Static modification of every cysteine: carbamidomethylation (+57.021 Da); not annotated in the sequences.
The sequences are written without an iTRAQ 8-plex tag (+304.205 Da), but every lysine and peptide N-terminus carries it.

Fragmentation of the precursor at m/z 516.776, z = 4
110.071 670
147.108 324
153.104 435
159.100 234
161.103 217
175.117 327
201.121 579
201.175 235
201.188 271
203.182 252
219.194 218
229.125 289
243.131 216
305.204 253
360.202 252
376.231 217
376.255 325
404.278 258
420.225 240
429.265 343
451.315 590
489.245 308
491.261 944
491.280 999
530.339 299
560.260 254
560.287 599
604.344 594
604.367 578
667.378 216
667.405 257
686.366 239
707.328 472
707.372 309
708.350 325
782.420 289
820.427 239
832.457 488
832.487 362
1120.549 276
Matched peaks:
175.117  y1 +R
360.202  y3 +QG
489.245  y4 +E
560.287  y5 +A
820.427  y7 +IF
376.255  b1 +A
491.280  b2 +D
604.367  b3 +L
832.457  b5 +LD
Possible sequences:
* ADLLDINGQIFAEQGR (near certain)
Matched intensity: 28% | Precursor neutral mass: 2063.075 Da | Stretches of unproven order: L4-D5, I6-Q9, I10-F11, Q14-G15

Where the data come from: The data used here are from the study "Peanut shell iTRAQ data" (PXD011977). In terms of species, the sample is from Arachis hypogaea. Conditions of this sample: run type: fraction series; material: shell; extract: high-pH reversed-phase peptide fraction; itraq channels: mixed treatment conditions. The proteins underwent trypsin digestion. Instrument = TripleTOF 5600.